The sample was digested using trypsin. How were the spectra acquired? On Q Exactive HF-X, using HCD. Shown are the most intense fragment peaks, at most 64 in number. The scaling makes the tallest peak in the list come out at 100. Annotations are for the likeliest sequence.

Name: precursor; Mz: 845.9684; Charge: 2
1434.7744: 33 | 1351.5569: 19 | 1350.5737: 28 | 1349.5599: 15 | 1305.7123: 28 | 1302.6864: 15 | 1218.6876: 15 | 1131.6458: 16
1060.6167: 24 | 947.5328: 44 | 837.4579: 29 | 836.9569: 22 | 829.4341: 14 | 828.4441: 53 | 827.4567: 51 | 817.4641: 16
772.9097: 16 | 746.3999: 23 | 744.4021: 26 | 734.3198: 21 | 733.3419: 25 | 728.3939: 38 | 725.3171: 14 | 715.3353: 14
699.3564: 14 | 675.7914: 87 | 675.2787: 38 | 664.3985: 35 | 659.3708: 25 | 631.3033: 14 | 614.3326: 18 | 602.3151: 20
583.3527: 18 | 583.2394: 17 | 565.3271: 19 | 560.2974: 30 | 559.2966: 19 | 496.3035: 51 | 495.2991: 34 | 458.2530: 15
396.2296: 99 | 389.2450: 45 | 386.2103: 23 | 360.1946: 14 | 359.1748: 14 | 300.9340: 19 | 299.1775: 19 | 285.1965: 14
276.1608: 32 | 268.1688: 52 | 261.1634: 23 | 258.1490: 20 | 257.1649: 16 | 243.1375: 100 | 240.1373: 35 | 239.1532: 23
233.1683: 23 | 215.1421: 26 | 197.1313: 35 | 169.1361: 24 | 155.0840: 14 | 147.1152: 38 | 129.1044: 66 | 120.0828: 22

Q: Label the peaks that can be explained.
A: 147.12 y1 +K; 276.16 y2 +E; 389.25 y3 +I; 947.53 y8; 1060.62 y9 +L; 1131.65 y10 +A; 1218.69 y11 +S; 1305.71 y12 +S; 1434.77 y13 +E; 257.16 b2 +KQ; 386.21 b3 +E; 631.30 b6 +SSA; 744.40 b7 +L; 602.32 b11(2+); 1302.69 b12 +V; 772.91 b14(2+) +IE; 129.10 y1-H2O; 258.15 y2-H2O; 239.15 b2-H2O; 240.14 b2-NH3; 836.96 precursor-H2O(2+); 837.46 precursor-NH3(2+); 359.17 internal-PNF; 120.08 Imm-F

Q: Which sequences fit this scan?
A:
#1 KQESSALTPNFVIEK	0.99